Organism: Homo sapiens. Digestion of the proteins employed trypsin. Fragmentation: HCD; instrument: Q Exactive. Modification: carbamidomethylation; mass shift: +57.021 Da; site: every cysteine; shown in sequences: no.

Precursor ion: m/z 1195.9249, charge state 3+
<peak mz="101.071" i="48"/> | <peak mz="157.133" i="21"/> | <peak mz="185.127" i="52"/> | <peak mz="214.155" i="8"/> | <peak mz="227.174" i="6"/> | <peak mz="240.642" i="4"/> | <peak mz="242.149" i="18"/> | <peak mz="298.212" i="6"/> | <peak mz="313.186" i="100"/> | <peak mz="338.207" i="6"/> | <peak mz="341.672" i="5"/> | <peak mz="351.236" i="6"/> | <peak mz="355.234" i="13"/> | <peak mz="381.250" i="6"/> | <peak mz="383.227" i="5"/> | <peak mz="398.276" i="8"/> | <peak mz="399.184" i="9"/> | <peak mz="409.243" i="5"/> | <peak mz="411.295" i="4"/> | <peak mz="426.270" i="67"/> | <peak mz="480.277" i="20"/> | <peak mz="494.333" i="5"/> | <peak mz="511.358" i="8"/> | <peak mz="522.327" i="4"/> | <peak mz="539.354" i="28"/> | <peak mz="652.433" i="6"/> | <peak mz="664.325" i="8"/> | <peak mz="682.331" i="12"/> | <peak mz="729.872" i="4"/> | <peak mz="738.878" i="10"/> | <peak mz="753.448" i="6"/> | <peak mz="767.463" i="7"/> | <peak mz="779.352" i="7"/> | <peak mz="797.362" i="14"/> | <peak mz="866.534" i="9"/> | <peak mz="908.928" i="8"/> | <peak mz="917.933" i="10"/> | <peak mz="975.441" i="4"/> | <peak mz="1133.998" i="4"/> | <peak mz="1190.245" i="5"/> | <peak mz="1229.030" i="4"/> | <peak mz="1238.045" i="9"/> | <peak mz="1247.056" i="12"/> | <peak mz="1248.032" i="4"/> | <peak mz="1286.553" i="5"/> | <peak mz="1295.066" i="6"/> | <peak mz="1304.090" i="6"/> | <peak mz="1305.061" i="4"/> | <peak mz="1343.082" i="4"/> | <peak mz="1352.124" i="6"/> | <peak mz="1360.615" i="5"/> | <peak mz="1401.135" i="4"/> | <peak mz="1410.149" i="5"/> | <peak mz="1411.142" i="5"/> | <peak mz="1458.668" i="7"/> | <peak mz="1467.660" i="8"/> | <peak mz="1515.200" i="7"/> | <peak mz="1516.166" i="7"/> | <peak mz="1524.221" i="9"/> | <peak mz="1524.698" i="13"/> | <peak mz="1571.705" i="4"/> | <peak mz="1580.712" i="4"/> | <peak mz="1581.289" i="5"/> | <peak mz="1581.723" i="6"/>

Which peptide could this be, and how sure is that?
ALQLILDVLNPETSEDENDR[Label:13C(6)15N(4)]VVVTDDSDER[Label:13C(6)15N(4)]R[Label:13C(6)15N(4)]
Match confidence: near certain

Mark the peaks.
351.24 -> y2 +R[Label:13C(6)15N(4)]R[Label:13C(6)15N(4)], 480.28 -> y3 +E, 240.64 -> y3(2+), 682.33 -> y5 +SD, 341.67 -> y5(2+), 797.36 -> y6 +D, 399.18 -> y6(2+), 738.88 -> y12(2+), 917.93 -> y15(2+) +END, 975.44 -> y16(2+) +D, 1134.00 -> y19(2+) +TSE, 1247.06 -> y21(2+) +PE, 1360.62 -> y23(2+) +LN, 1410.15 -> y24(2+) +V, 1467.66 -> y25(2+) +D, 185.13 -> b2 +AL, 313.19 -> b3 +Q, 426.27 -> b4 +L, 539.35 -> b5 +I, 652.43 -> b6 +L, 767.46 -> b7 +D, 866.53 -> b8 +V, 664.33 -> y5-H2O, 779.35 -> y6-H2O, 729.87 -> y12-H2O(2+), 908.93 -> y15-H2O(2+), 1238.05 -> y21-H2O(2+), 1295.07 -> y22-H2O(2+), 1401.14 -> y24-H2O(2+), 1458.67 -> y25-H2O(2+), 1515.20 -> y26-H2O(2+), 409.24 -> b4-NH3, 522.33 -> b5-NH3, 157.13 -> a2, 398.28 -> a4, 511.36 -> a5, 1190.25 -> p-NH3(3+), 214.16 -> internal LQ-CO, 227.17 -> internal LI, 242.15 -> internal LQ, 298.21 -> internal VVV, 355.23 -> internal LQL, 101.07 -> immonium Q

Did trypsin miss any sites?
None were missed.

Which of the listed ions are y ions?
y2, y3, y5, y6, y12, y15, y16, y19, y21, y23, y24 and y25.

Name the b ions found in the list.
b2, b3, b4, b5, b6, b7 and b8.